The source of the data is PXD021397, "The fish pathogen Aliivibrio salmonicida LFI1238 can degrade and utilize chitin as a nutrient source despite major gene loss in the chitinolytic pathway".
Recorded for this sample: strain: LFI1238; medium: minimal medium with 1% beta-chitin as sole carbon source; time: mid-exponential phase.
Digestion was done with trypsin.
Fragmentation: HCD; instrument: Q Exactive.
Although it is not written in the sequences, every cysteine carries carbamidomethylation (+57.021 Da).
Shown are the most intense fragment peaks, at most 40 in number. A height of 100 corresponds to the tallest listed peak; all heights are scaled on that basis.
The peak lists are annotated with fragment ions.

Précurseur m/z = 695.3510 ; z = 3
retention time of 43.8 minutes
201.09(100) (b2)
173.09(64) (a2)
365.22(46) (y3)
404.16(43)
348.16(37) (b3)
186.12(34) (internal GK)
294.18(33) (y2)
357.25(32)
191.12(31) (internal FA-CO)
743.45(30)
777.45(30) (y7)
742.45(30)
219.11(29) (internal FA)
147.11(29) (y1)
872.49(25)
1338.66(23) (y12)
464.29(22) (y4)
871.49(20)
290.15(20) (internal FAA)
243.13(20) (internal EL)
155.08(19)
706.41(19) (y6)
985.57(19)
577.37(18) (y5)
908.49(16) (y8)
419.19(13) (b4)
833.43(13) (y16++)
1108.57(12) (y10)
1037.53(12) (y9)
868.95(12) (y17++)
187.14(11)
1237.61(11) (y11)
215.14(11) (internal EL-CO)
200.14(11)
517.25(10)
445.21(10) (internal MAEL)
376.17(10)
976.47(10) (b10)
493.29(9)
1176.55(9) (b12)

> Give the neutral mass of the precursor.
The value is 2083.031 Da, the product of (m/z − 1.00728) and 3.

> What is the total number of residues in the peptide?
It has 20 residues.

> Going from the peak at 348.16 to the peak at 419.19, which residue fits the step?
Subtraction gives 71.03, which matches the residue mass of alanine (A) (71.04).

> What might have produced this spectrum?
AEFAAAGKTEAEMAELVAFK, 99%

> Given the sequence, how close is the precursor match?
m/z calculated: 695.3505. Resulting error: +0.8 ppm.